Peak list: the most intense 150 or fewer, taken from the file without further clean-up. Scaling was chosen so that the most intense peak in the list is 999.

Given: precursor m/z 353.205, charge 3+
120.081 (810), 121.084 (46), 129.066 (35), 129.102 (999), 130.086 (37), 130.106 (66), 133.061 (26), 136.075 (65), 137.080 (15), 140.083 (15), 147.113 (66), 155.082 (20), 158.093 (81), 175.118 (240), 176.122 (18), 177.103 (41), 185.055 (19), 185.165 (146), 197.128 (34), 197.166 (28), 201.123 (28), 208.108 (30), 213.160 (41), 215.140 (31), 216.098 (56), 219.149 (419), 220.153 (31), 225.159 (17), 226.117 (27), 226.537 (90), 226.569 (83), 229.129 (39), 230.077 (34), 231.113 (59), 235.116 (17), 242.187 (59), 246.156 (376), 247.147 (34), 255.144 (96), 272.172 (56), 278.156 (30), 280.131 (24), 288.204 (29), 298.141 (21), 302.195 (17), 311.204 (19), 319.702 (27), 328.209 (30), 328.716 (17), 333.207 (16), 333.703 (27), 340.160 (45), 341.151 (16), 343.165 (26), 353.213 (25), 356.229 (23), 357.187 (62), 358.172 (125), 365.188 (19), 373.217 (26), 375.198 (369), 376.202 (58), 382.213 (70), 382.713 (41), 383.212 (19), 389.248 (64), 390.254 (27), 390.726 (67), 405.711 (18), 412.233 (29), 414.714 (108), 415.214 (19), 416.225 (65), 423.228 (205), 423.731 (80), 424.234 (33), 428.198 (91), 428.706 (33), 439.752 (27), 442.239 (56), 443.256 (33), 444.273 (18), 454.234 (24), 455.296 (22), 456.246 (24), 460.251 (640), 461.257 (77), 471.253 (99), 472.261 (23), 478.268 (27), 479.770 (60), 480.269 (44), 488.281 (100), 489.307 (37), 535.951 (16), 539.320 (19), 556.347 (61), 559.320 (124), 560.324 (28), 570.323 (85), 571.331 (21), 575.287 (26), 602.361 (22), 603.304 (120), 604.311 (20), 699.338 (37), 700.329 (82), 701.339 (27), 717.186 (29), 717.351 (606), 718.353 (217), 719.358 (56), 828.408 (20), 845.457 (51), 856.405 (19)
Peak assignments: 175.118 -> y1, 246.156 -> y2, 375.198 -> y3, 488.281 -> y4, 603.304 -> y5, 717.351 -> y6, 423.228 -> y7²⁺, 479.770 -> y8²⁺, 213.160 -> b2, 455.296 -> b4, 570.323 -> b5, 158.093 -> y1-NH3, 229.129 -> y2-NH3, 357.187 -> y3-H2O, 358.172 -> y3-NH3, 471.253 -> y4-NH3, 699.338 -> y6-H2O, 700.329 -> y6-NH3, 414.714 -> y7-NH3²⁺, 219.149 -> b4-H2O²⁺, 185.165 -> a2, 230.077 -> internal ND, 242.187 -> internal LK, 356.229 -> internal LKN, 176.122 -> y1 13C, 376.202 -> y3 13C, 415.214 -> y7-NH3²⁺ 13C, 423.731 -> y7²⁺ 13C, 424.234 -> y7²⁺ 13C2, 480.269 -> y8²⁺ 13C, 571.331 -> b5 13C, 604.311 -> y5 13C, 718.353 -> y6 13C, 719.358 -> y6 13C2
Top candidate: VLKNDLEAR (0.99)
Molecular formula: C45H80N14O15 | Taxon: Fervidobacterium pennivorans | Cleavage: one end was not made by the enzyme | Order taken from the database: none

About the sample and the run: Source organism: Fervidobacterium pennivorans DSM 9078. Proteins were extracted by bead-beating, briefly run into SDS-PAGE as a single band, alkylated and digested with trypsin. Peptides were analysed on an Orbitrap Exploris 480 in data-dependent mode and quantified by spectral counting. Protease: trypsin. The data come from Orbitrap Exploris 480.